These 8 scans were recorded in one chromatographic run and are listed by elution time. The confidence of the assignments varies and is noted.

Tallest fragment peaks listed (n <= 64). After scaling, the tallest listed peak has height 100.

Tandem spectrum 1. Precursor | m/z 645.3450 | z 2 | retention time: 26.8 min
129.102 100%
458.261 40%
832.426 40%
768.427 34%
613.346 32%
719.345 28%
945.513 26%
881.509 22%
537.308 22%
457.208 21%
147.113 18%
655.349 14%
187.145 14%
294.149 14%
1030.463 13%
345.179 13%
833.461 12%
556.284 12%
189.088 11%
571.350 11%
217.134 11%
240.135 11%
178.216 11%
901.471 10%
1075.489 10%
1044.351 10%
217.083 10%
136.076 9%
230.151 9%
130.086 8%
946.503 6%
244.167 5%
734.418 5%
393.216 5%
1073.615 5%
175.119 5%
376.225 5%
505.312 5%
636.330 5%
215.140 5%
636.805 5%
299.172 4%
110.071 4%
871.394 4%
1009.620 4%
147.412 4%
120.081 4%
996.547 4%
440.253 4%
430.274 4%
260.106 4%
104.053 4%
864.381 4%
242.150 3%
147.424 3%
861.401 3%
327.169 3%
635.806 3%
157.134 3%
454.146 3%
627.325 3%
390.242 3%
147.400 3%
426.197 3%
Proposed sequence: SEKIIYVYM[Oxidation]K (secure, 99%)
Assigned peaks: 104.05 -> M immonium | 129.10 -> y(1)-H2O | 130.09 -> y(1)-NH3 | 136.08 -> Y immonium | 147.11 -> y(1) | 189.09 -> a(2) | 217.08 -> b(2) | 230.15 -> y(2)-CH4SO | 294.15 -> y(2) | 327.17 -> b(3)-H2O | 345.18 -> b(3) | 376.23 -> internal IYV | 390.24 -> internal IIY | 393.22 -> y(3)-CH4SO | 426.20 -> internal YVY | 430.27 -> a(4) | 440.25 -> b(4)-H2O | 457.21 -> y(3) | 458.26 -> b(4) | 505.31 -> y(8)-CH4SO^2 | 537.31 -> y(8)^2 | 556.28 -> y(4) | 571.35 -> b(5) | 613.35 -> precursor-CH4SO^2 | 636.33 -> precursor-H2O^2 | 655.35 -> y(5)-CH4SO | 719.35 -> y(5) | 734.42 -> b(6) | 768.43 -> y(6)-CH4SO | 832.43 -> y(6) | 881.51 -> y(7)-CH4SO | 945.51 -> y(7) | 946.50 -> y(7) 13C | 996.55 -> b(8) | 1009.62 -> y(8)-CH4SO | 1073.62 -> y(8)

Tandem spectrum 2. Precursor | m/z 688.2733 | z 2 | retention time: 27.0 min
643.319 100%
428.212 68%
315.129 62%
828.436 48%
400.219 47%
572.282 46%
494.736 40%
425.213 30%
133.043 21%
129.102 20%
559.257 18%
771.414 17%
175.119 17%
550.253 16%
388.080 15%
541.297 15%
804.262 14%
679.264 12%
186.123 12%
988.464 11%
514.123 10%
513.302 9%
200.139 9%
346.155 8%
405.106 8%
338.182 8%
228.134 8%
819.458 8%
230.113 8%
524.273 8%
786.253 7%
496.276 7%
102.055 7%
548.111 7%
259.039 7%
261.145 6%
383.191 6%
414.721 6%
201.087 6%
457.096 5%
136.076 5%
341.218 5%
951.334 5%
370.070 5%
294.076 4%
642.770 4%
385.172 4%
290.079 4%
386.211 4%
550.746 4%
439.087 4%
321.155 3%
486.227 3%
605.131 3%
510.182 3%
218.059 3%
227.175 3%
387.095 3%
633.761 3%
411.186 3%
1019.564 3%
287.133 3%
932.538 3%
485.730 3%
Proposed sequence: C[Pyro-carbamidomethyl]DEC[Carbamidomethyl]GKAFSYR (favoured, 75%)
Assigned peaks: 102.06 -> E immonium | 133.04 -> C(cam) immonium | 136.08 -> Y immonium | 175.12 -> y(1) | 186.12 -> internal GK | 200.14 -> internal KA | 218.06 -> internal C[Carbamidomethyl]G | 259.04 -> b(2) | 290.08 -> internal EC[Carbamidomethyl] | 321.16 -> y(2)-NH3 | 338.18 -> y(2) | 346.16 -> internal C[Carbamidomethyl]GK | 370.07 -> b(3)-H2O | 386.21 -> y(6)^2 | 387.10 -> internal DEC[Carbamidomethyl]-H2O | 388.08 -> b(3) | 405.11 -> internal DEC[Carbamidomethyl] | 414.72 -> y(7)^2 | 425.21 -> y(3) | 485.73 -> y(8)-H2O^2 | 486.23 -> y(8)-NH3^2 | 494.74 -> y(8)^2 | 548.11 -> b(4) | 550.25 -> y(9)-H2O^2 | 550.75 -> y(9)-NH3^2 | 559.26 -> y(9)^2 | 572.28 -> y(4) | 605.13 -> b(5) | 643.32 -> y(5) | 679.26 -> precursor-H2O^2 | 771.41 -> y(6) | 786.25 -> b(7)-H2O | 804.26 -> b(7) | 828.44 -> y(7) | 951.33 -> b(8) | 988.46 -> y(8)

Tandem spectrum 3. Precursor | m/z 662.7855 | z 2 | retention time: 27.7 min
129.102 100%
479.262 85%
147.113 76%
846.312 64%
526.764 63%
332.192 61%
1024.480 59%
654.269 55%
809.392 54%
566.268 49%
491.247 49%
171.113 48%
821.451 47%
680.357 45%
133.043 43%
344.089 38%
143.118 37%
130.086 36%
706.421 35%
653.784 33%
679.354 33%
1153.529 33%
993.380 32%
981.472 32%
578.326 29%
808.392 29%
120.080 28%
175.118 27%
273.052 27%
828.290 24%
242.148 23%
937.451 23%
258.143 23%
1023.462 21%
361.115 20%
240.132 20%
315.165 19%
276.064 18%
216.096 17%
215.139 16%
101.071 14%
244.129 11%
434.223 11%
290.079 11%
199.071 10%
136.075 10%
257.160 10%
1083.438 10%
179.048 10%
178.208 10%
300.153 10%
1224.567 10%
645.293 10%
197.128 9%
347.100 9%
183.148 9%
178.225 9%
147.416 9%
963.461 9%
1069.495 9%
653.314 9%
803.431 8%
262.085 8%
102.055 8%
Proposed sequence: C[Pyro-carbamidomethyl]EAC[Carbamidomethyl]DKVFGQK (favoured, 75%)
Assigned peaks: 101.07 -> Q immonium | 102.06 -> E immonium | 120.08 -> F immonium | 129.10 -> y(1)-H2O | 130.09 -> y(1)-NH3 | 133.04 -> C(cam) immonium | 147.11 -> y(1) | 244.13 -> internal DK | 257.16 -> y(2)-H2O | 258.14 -> y(2)-NH3 | 273.05 -> b(2) | 276.06 -> internal C[Carbamidomethyl]D | 315.17 -> y(3)-NH3 | 332.19 -> y(3) | 344.09 -> b(3) | 347.10 -> internal AC[Carbamidomethyl]D | 361.12 -> internal EAC[Carbamidomethyl] | 479.26 -> y(4) | 491.25 -> y(8)^2 | 526.76 -> y(9)^2 | 578.33 -> y(5) | 653.78 -> precursor-H2O^2 | 654.27 -> precursor-NH3^2 | 706.42 -> y(6) | 803.43 -> y(7)-H2O | 821.45 -> y(7) | 828.29 -> b(7)-H2O | 846.31 -> b(7) | 963.46 -> y(8)-H2O | 981.47 -> y(8) | 993.38 -> b(8)

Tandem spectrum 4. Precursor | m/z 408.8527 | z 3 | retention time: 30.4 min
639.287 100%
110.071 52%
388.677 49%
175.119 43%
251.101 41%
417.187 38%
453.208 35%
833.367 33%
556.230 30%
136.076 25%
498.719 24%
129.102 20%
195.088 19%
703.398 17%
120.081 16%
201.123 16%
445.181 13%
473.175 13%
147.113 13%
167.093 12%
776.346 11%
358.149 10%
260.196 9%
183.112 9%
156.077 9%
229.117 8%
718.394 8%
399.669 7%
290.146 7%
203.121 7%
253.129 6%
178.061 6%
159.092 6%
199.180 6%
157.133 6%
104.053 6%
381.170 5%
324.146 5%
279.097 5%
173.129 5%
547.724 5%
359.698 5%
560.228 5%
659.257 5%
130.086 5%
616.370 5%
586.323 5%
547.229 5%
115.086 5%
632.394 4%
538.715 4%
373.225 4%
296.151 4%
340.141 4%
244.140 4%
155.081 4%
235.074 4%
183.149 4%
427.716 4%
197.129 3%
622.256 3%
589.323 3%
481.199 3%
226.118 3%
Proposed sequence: IDYGHWYDR (favoured, 65%); or LDYGHWYDR (outside chance, 35%)
I/L variants: identical fragment masses.
Assigned peaks for the leading candidate: 110.07 -> H immonium | 136.08 -> Y immonium | 159.09 -> W immonium | 167.09 -> internal GH-CO | 175.12 -> y(1) | 195.09 -> internal GH | 201.12 -> a(2) | 229.12 -> b(2) | 251.10 -> internal DY-CO | 279.10 -> internal DY | 290.15 -> y(2) | 296.15 -> internal HW-CO | 324.15 -> internal HW | 358.15 -> internal YGH | 381.17 -> internal GHW | 388.68 -> y(5)^2 | 417.19 -> y(6)^2 | 453.21 -> y(3) | 473.18 -> internal DYGH | 498.72 -> y(7)^2 | 547.23 -> y(8)-H2O^2 | 547.72 -> y(8)-NH3^2 | 556.23 -> y(8)^2 | 622.26 -> y(4)-NH3 | 639.29 -> y(4) | 776.35 -> y(5) | 833.37 -> y(6)

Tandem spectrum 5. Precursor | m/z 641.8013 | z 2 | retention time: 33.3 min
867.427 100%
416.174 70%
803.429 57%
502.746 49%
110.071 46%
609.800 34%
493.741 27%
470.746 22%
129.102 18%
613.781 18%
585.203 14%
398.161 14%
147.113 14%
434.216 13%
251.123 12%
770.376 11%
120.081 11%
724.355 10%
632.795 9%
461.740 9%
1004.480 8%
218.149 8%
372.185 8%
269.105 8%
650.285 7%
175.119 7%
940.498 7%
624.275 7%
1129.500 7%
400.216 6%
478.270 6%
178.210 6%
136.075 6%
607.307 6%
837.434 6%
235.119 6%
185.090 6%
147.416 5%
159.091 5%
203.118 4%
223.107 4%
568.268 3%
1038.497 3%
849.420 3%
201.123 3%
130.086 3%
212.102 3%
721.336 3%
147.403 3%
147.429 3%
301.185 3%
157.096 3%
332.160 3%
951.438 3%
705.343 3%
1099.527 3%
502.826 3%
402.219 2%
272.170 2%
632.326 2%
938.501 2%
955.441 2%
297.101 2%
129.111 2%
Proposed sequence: FMHPYELM[Oxidation]AK (secure, 99%)
Assigned peaks: 110.07 -> H immonium | 120.08 -> F immonium | 129.10 -> y(1)-H2O | 130.09 -> y(1)-NH3 | 136.08 -> Y immonium | 147.11 -> y(1) | 201.12 -> y(2)-NH3 | 218.15 -> y(2) | 235.12 -> internal HP | 251.12 -> a(2) | 269.11 -> internal MH | 301.19 -> y(3)-CH4SO | 332.16 -> internal LM[Oxidation]A | 398.16 -> b(3)-H2O | 402.22 -> y(7)-CH4SO^2 | 416.17 -> b(3) | 434.22 -> y(7)^2 | 470.75 -> y(8)-CH4SO^2 | 478.27 -> y(4) | 493.74 -> y(8)-H2O^2 | 502.75 -> y(8)^2 | 568.27 -> y(9)^2 | 607.31 -> y(5) | 609.80 -> precursor-CH4SO^2 | 632.80 -> precursor-H2O^2 | 650.29 -> internal PYELM[Oxidation] | 770.38 -> y(6) | 803.43 -> y(7)-CH4SO | 849.42 -> y(7)-H2O | 867.43 -> y(7) | 940.50 -> y(8)-CH4SO | 1004.48 -> y(8)

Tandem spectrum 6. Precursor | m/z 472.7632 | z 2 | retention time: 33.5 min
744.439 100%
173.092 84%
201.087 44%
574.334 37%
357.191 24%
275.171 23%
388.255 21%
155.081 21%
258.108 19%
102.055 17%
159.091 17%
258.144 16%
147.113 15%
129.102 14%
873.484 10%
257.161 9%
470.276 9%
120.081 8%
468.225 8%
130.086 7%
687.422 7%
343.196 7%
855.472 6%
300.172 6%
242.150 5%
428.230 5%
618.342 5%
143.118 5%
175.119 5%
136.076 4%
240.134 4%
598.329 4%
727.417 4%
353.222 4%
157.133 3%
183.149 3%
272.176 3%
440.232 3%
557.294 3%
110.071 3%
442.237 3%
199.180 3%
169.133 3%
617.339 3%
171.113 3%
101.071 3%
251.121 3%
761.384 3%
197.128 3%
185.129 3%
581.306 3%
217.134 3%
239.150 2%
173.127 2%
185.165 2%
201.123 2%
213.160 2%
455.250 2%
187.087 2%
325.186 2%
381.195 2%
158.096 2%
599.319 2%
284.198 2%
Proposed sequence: AEGLWLQK (secure, 99%)
Assigned peaks: 101.07 -> Q immonium | 102.06 -> E immonium | 129.10 -> y(1)-H2O | 130.09 -> y(1)-NH3 | 143.12 -> internal GL-CO | 147.11 -> y(1) | 159.09 -> W immonium | 171.11 -> internal GL | 173.09 -> a(2) | 201.09 -> b(2) | 242.15 -> internal LQ | 257.16 -> y(2)-H2O | 258.11 -> b(3) | 258.14 -> y(2)-NH3 | 272.18 -> internal LW-CO | 275.17 -> y(2) | 300.17 -> internal LW | 357.19 -> internal GLW | 388.26 -> y(3) | 428.23 -> internal WLQ | 470.28 -> internal GLWL | 574.33 -> y(4) | 687.42 -> y(5) | 727.42 -> y(6)-NH3 | 744.44 -> y(6) | 855.47 -> y(7)-H2O | 873.48 -> y(7)

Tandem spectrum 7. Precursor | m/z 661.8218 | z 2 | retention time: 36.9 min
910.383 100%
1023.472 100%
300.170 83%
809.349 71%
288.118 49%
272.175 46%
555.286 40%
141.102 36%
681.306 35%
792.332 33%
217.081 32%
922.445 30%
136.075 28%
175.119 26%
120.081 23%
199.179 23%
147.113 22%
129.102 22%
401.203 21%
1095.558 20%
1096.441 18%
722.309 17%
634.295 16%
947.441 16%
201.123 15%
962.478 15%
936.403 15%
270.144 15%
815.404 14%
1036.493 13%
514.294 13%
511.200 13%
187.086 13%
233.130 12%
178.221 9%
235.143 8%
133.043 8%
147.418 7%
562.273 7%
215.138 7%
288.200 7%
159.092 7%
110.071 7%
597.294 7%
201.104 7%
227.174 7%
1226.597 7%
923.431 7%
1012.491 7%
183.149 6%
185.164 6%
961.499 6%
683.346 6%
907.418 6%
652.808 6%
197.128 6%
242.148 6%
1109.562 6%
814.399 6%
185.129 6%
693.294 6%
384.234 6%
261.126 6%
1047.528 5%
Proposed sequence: LWITSC[Carbamidomethyl]VC[Carbamidomethyl]QR (secure, 99%)
Assigned peaks: 133.04 -> C(cam) immonium | 159.09 -> W immonium | 175.12 -> y(1) | 197.13 -> internal IT-H2O | 215.14 -> internal IT | 272.18 -> a(2) | 300.17 -> b(2) | 514.29 -> b(4) | 562.27 -> y(4) | 652.81 -> precursor-H2O^2 | 722.31 -> y(5) | 809.35 -> y(6) | 910.38 -> y(7) | 1023.47 -> y(8)

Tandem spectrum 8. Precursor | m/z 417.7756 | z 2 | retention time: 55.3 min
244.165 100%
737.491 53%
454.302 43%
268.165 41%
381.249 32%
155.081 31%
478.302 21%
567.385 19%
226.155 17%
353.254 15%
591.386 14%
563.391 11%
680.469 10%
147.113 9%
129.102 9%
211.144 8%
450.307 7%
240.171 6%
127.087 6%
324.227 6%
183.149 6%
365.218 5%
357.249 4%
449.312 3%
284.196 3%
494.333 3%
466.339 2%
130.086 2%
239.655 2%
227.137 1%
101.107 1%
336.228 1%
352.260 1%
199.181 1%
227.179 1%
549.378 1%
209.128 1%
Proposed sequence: PGILPLPK (secure, 99%)
Assigned peaks: 101.11 -> K immonium | 127.09 -> a(2) | 129.10 -> y(1)-H2O | 130.09 -> y(1)-NH3 | 147.11 -> y(1) | 155.08 -> b(2) | 183.15 -> internal LP-CO | 199.18 -> internal IL-CO | 211.14 -> internal LP | 226.16 -> y(2)-H2O | 227.14 -> y(2)-NH3 | 227.18 -> internal IL | 240.17 -> a(3) | 244.17 -> y(2) | 268.17 -> b(3) | 284.20 -> y(5)^2 | 324.23 -> internal ILP | 353.25 -> a(4) | 357.25 -> y(3) | 381.25 -> b(4) | 450.31 -> a(5) | 454.30 -> y(4) | 478.30 -> b(5) | 563.39 -> a(6) | 567.39 -> y(5) | 591.39 -> b(6) | 680.47 -> y(6) | 737.49 -> y(7)

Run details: The sample: run type: standard; material: synthetic tryptic peptide pool. Measured on Orbitrap Fusion ETD (HCD). The sample consists of synthetic peptides.